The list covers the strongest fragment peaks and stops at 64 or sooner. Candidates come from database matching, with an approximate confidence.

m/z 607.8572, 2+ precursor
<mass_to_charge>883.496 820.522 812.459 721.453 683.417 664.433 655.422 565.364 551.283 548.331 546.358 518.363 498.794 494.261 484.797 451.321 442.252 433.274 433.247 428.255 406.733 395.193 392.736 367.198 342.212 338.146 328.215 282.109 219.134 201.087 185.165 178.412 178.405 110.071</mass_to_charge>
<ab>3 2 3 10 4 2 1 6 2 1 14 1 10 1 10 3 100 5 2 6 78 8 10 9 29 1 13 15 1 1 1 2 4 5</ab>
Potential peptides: {"(tmtpro)-QLHEAIVT": 0.99}
Mods: a TMTpro tag on the N-terminus | Formula: C48[13C]7H92N12[15N]2O16 | Calculated monoisotopic mass: 1213.6991 Da | Share of listed intensity explained: 63% | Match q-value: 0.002 | Species: Homo sapiens | Measured neutral mass: 1213.700 Da | Residues the ladder does not order: none
Peak identities:
  442.252 b5(2+)
  406.733 b4(2+)
  546.358 b2
  498.794 b6(2+)
  433.274 b1
  110.071 imm H
  683.417 b3
  883.496 b5
  812.459 b4
  433.247 b5-18(2+)
  655.422 a3
  518.363 a2
  219.134 y2
  548.331 b7(2+)
  338.146 internal-HEA
  201.087 internal-EA

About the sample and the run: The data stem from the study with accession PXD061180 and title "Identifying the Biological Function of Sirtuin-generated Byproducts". The biological source of the sample is Homo sapiens. Conditions of this sample: strain: HCT116; material: cell lysate; extract: soluble fraction after 48-58 °C heat gradient; multiplexed treatments: water control, O-acetyl-ADP-ribose, ADP-ribose, nicotinamide, NAD, AMP (1 mM each). Digestion of the proteins employed trypsin. Instrument: Orbitrap Fusion Lumos, HCD.